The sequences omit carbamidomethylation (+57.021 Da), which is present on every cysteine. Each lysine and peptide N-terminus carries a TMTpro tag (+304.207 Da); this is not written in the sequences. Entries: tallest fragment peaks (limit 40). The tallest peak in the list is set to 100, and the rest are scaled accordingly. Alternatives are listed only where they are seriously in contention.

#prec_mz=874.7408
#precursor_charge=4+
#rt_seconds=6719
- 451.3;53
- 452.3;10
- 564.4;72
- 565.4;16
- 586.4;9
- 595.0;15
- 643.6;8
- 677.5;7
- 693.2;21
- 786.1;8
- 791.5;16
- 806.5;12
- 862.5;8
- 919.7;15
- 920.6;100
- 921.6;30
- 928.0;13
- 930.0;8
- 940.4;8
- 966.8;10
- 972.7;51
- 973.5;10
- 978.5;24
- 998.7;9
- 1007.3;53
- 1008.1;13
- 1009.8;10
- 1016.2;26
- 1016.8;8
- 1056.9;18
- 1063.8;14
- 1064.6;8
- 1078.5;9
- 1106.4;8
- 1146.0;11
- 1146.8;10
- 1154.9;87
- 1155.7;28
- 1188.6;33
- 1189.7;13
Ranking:
1. ISTSLNPGNPVN(+0.98)NQIFLQEYVANLLK, probability 0.30
2. ISTSLNPGNPVNN(+0.98)QIFLQEYVANLLK, probability 0.30
3. ISTSLNPGNPVNNQ(+0.98)IFLQEYVANLLK, probability 0.10
4. ISTSLNPGN(+0.98)PVNNQIFLQEYVANLLK, probability 0.05
Matched peaks (first sequence): [(451.3, "y1"), (452.3, "y1 isotope"), (564.4, "y2"), (565.4, "y2 isotope"), (595.0, "b9^2"), (643.6, "b10^2"), (677.5, "y3"), (791.5, "y4"), (806.5, "b5"), (862.5, "y5"), (920.6, "b6"), (921.6, "b6 isotope"), (928.0, "b15^2"), (1056.9, "y15^2"), (1106.4, "y16^2"), (1154.9, "y17^2"), (1188.6, "b9"), (1189.7, "b9 isotope")]

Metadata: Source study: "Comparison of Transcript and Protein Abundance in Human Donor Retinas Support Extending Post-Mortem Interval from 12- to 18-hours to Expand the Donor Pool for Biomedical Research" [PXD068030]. The sample was prepared from Homo sapiens. Conditions of this sample: material: retina (macular punch inferior to fovea); mixed in multiplex: post-mortem interval 12 h and 18 h, 7 donors; fraction: high pH fraction 33% acetonitrile. Protease: trypsin. Mass spectrometer: Orbitrap Eclipse. Fragmentation method: CID. Expect fragment mass errors of up to 0.5 m/z.